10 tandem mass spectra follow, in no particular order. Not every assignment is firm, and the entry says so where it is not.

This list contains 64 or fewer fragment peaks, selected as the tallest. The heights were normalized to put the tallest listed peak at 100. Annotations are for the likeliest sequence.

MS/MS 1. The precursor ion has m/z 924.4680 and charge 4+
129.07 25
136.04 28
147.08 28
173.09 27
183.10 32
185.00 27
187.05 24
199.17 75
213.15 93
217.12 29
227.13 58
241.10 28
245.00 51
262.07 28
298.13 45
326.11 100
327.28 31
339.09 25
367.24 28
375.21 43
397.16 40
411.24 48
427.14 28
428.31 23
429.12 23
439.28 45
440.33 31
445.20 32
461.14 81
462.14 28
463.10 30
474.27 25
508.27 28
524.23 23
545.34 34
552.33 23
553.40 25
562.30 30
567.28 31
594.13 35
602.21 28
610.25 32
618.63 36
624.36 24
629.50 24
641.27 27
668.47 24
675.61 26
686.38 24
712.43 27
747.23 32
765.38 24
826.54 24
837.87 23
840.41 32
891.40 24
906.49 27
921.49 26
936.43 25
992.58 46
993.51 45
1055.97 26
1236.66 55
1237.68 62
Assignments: none made
Call: no peptide assigned
Observed mass: 3693.843 Da

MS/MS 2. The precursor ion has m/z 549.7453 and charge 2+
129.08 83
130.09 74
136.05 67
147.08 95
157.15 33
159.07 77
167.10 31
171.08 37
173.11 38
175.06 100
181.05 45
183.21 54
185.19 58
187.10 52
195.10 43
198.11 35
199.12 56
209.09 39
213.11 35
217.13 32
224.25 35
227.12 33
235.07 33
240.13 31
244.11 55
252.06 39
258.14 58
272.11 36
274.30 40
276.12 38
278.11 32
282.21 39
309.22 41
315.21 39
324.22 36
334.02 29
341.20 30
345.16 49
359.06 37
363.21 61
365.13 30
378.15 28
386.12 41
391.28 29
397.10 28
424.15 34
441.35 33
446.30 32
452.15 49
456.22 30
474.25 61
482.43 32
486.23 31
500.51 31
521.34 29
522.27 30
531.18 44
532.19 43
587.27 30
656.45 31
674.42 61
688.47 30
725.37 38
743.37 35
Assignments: b(2) (129.08), y(1) (175.06), y(2) (276.12), b(4) (345.16), y(6)^2 (378.15), b(5) (446.30), y(4) (486.23), prec-H3PO4^2 (500.51), y(9)^2 (521.34), y(6)-H3PO4 (656.45), b(8)-H3PO4 (725.37)
Call: GATDTS(ph)PLTR (prob. 90%)
Mods: phosphorylation on S6 | Molecular formula: C41H72N13O20P | Cleavages seen: 7 of 9 | Observed mass: 1097.476 Da

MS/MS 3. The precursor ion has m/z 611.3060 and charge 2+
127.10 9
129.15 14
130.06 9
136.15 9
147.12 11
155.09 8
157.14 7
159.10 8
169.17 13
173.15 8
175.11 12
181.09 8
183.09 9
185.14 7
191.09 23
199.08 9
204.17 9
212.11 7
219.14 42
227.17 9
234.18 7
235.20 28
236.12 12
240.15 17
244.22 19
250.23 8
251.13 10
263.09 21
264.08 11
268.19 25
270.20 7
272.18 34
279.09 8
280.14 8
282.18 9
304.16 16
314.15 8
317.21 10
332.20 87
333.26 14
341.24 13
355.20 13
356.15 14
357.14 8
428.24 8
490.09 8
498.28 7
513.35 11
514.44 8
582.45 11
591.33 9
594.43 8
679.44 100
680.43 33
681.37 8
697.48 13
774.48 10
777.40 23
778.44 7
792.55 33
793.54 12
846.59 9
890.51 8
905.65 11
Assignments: y(1)-H2O (157.14), y(1) (175.11), a(2) (191.09), b(2) (219.14), y(2) (272.18), a(3) (304.16), b(3)-H2O (314.15), b(3) (332.20), y(3)-H3PO4 (341.24), b(4)-NH3 (428.24), y(6)-H3PO4 (582.45), y(7)-H3PO4 (679.44), y(7) (777.40), y(7) iso1 (778.44), y(8)-H3PO4 (792.55), y(8)-H3PO4 iso1 (793.54), y(8) (890.51), y(9)-H3PO4 (905.65)
Call: M(ox)AILPGLAS(ph)PR (prob. 99%)
Mods: oxidation on M1 and phosphorylation on S9 | Molecular formula: C50H89N14O17PS | Cleavages seen: 5 of 10 | Observed mass: 1220.597 Da

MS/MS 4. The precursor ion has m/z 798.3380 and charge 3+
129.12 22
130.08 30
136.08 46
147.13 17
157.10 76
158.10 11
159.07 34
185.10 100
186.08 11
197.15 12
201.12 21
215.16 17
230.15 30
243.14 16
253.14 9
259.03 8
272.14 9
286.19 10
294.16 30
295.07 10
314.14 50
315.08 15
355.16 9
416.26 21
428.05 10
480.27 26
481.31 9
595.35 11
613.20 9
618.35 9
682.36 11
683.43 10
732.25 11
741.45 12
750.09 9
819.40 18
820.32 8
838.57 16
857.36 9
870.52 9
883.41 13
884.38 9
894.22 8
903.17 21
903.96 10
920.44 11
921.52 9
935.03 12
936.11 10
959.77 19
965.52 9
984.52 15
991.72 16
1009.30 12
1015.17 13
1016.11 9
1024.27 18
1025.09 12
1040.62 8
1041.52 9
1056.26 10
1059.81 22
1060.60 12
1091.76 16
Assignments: y(1)-H2O (129.12), y(1)-NH3 (130.08), y(1) (147.13), a(2) (157.10), immonium W (159.07), b(2) (185.10), a(3) (286.19), y(2) (294.16), b(3) (314.14), y(3) (480.27), y(3) iso1 (481.31), y(4) (595.35), y(5) (682.36), y(13)-H3PO4^2 (741.45), y(15)-H3PO4^2 (870.52), y(7) (883.41), y(7) iso1 (884.38), y(16)-H3PO4^2 (935.03), y(8) (984.52), y(17)^2 (1040.62), b(18)-H2O^2 (1041.52)
Call: IAELEEERSQGS(ph)TSNSDWM(ox)K (prob. 45%); IAELEEERS(ph)QGSTSNSDWM(ox)K (prob. 45%); IAELEEERSQGST(ph)SNSDWM(ox)K (prob. 5%)
Localization is not certain.
Observed mass: 2391.992 Da

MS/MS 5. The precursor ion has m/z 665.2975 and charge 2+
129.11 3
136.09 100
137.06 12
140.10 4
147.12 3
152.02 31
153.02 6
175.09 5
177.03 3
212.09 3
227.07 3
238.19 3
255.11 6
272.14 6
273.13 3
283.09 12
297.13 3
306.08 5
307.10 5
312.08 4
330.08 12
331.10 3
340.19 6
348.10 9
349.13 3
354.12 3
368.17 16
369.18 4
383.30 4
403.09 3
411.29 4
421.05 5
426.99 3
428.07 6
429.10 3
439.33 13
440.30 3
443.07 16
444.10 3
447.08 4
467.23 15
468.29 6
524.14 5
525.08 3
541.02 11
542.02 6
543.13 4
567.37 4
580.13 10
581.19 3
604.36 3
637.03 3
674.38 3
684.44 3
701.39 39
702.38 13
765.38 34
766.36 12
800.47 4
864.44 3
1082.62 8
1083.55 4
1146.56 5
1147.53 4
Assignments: none made
Call: not identified
Observed mass: 1328.580 Da

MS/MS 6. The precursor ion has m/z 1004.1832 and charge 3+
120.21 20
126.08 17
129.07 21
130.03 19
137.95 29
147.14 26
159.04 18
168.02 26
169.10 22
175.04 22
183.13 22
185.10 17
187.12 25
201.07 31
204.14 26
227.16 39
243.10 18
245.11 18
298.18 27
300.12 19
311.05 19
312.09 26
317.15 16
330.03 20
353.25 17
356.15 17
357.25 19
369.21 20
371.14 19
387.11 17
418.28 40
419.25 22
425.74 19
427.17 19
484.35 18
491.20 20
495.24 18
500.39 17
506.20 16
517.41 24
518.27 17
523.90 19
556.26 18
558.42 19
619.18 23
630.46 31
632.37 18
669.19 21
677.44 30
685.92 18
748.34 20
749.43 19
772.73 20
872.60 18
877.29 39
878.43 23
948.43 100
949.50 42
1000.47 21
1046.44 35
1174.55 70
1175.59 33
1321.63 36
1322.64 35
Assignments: immonium F (120.21), y(1)-H2O (129.07), y(1) (147.14), b(3)-H2O (312.09), y(3) (317.15), y(4) (418.28), b(4) (427.17), y(5) (517.41), y(6) (630.46), b(6) (677.44), b(7) (748.34), y(8) (872.60), b(8) (877.29), b(8) iso1 (878.43), b(9) (948.43), b(9) iso1 (949.50), y(9) (1000.47), b(11) (1174.55), b(11) iso1 (1175.59), b(12) (1321.63), b(12) iso1 (1322.64)
Call: (-nh3)-QFAPIHAEAPEFIEMSVEQEILVTGIK with an M+1 precursor (prob. 98%)
Mods: ammonia loss on the N-terminus | Molecular formula: C138H213N31O42S | Cleavages seen: 14 of 26 | Observed mass: 3009.528 Da (M+1 peak)

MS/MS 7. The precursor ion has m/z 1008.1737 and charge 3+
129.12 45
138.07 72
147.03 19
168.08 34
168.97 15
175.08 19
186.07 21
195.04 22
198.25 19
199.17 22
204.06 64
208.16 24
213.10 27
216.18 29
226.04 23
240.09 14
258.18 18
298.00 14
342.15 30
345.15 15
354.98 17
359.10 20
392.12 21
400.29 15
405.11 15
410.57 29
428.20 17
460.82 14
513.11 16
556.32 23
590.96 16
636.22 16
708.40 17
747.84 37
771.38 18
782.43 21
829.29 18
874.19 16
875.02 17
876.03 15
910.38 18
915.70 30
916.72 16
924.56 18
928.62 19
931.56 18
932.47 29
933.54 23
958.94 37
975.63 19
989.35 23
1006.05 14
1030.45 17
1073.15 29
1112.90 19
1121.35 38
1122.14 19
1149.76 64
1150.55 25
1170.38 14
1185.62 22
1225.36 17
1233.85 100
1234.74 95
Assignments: y(1) (175.08), b(2)-H2O (195.04), b(2) (213.10), y(7)^2 (354.98), y(3) (400.29), b(4) (428.20), b(5) (556.32), b(6)-NH3 (636.22), y(7) (708.40), y(22)^3 (747.84), y(16)^2 (782.43), y(18)^2 (924.56), b(19)-H2O^2 (958.94), b(10) (975.63), y(10) (1030.45), y(22)^2 (1121.35), y(23)^2 (1149.76), y(25)^2 (1233.85)
Call: (-nh3)-QTSQQPAGPPAQQRPPPQGGPPQPGPGPQR with an M+1 precursor (prob. 90%); (-nh3)-QTSQQPAGPPAQ(deam)QRPPPQGGPPQPGPGPQR (prob. 5%)
Deamidation and a 13C precursor both add about 1 Da.
Mods: ammonia loss on the N-terminus | Molecular formula: C130H201N43O41 | Cleavages seen: 12 of 29 | Observed mass: 3021.499 Da (M+1 peak)

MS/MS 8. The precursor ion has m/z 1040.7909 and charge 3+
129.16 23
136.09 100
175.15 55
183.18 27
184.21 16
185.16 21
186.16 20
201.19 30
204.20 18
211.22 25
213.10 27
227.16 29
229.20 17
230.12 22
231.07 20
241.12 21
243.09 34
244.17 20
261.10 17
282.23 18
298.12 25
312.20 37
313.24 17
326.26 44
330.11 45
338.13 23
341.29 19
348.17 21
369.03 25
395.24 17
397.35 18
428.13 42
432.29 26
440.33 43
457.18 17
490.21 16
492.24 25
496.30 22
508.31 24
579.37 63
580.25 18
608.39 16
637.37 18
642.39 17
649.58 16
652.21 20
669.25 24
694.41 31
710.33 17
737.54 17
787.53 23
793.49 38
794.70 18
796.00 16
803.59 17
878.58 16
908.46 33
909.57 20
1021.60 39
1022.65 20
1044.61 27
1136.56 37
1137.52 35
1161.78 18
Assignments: none made
Call: no peptide assigned
Observed mass: 3119.351 Da

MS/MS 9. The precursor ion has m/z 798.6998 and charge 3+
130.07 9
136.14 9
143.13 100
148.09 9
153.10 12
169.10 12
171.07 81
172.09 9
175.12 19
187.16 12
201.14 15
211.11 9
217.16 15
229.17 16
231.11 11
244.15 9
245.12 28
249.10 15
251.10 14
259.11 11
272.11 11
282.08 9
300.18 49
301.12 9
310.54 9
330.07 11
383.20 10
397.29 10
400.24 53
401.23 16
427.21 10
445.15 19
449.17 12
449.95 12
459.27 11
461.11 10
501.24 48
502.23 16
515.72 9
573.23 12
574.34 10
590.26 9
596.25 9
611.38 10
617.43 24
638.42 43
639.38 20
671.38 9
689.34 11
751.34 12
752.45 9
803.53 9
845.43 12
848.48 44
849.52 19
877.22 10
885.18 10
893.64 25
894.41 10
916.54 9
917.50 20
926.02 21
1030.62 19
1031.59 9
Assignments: a(2) (143.13), b(2)-H2O (153.10), b(2) (171.07), y(1) (175.12), y(4)^2 (251.10), b(3) (300.18), y(3)-NH3 (383.20), y(3) (400.24), y(3) iso1 (401.23), y(8)-H3PO4^2 or y(11)^3 (459.27), y(4) (501.24), y(4) iso1 (502.23), y(5) (638.42), y(5) iso1 (639.38), y(6) (751.34), y(14)-H3PO4^2 (803.53), y(7) (848.48), y(7) iso1 (849.52), y(8)-H3PO4 (917.50), y(15)^2 (926.02), y(9)-H3PO4 (1030.62), y(9)-H3PO4 iso1 (1031.59)
Call: GLEFPM(ox)TDLDMLS(ph)PIHTPQR (prob. 60%); GLEFPMTDLDM(ox)LS(ph)PIHTPQR (prob. 40%)
Localization is not certain.
Observed mass: 2393.078 Da

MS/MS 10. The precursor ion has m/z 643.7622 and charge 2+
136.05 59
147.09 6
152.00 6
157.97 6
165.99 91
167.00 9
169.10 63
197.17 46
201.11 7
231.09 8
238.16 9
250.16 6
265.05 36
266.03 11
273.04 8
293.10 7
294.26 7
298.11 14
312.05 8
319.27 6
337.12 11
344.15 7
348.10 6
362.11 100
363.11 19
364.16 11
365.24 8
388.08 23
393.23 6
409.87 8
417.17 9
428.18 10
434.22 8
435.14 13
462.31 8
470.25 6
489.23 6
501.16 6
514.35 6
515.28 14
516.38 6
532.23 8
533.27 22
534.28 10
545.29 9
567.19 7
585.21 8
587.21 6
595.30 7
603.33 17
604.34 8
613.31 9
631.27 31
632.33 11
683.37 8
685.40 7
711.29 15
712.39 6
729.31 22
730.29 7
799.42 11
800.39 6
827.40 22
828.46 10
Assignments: y(1) (165.99), y(2) or b(2) (265.05), y(3)-H2O (344.15), b(3)-H3PO4 (348.10), y(3) (362.11), y(3) iso1 (363.11), b(3)-H2O (428.18), b(4)-H3PO4 (435.14), b(5)-H3PO4 (532.23), b(6)-H3PO4 (631.27), b(6)-H3PO4 iso1 (632.33), b(6) (729.31), b(6) iso1 (730.29), b(8)-H3PO4 (827.40), b(8)-H3PO4 iso1 (828.46)
Call: S(ph)PT(ph)SPVPVPVM(ox) (prob. 50%); S(ph)PTS(ph)PVPVPVM(ox) (prob. 45%)
Localization is not certain.
Observed mass: 1285.510 Da

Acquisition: The sample under study is from Mus musculus. Recorded on Orbitrap Fusion Lumos. Expect fragment mass errors of up to 0.5 m/z.